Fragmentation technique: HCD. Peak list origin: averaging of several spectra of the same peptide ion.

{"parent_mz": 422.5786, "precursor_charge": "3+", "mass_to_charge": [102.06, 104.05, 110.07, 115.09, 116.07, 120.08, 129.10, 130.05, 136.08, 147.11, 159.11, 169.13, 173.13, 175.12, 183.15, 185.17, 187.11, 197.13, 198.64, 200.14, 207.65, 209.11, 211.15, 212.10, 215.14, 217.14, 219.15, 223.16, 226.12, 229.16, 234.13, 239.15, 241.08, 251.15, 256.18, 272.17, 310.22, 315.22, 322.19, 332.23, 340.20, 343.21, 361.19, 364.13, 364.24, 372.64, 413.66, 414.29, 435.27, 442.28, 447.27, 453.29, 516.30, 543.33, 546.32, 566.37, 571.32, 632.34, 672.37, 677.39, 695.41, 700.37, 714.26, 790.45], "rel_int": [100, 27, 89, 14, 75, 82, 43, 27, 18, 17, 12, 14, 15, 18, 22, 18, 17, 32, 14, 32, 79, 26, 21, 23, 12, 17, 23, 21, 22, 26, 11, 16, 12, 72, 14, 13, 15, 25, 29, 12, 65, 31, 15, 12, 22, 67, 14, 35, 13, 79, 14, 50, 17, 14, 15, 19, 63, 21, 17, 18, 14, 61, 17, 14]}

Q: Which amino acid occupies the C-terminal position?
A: Leucine or isoleucine, symbol L/I.

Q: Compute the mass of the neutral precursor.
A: Mass (neutral) 1264.714 Da, computed as (m/z − 1.00728) × 3.

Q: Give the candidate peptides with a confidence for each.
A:
- VRSVEEILHAL [99%]

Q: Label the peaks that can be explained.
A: y3 +HAL 340.20, y4 +L 453.29, y5 +I 566.37, y6 +E 695.41, b2 +VR 256.18, b3 +S 343.21, b4 +V 442.28, b5 +E 571.32, b6 +E 700.37, y3-H2O 322.19, y4-H2O 435.27, b2-NH3 239.15, b2-NH3++ 120.08, a3 315.22, a4 414.29, a5 543.33, a6 672.37, internal ILH 364.24, Imm-E 102.06, Imm-H 110.07

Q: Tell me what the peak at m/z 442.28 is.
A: The peak at m/z 442.28 belongs to b4, i.e. the first 4 residues (VRSV), charge 1+.

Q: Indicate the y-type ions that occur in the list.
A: y3, y4, y5 and y6.

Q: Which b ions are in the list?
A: b2, b3, b4, b5 and b6.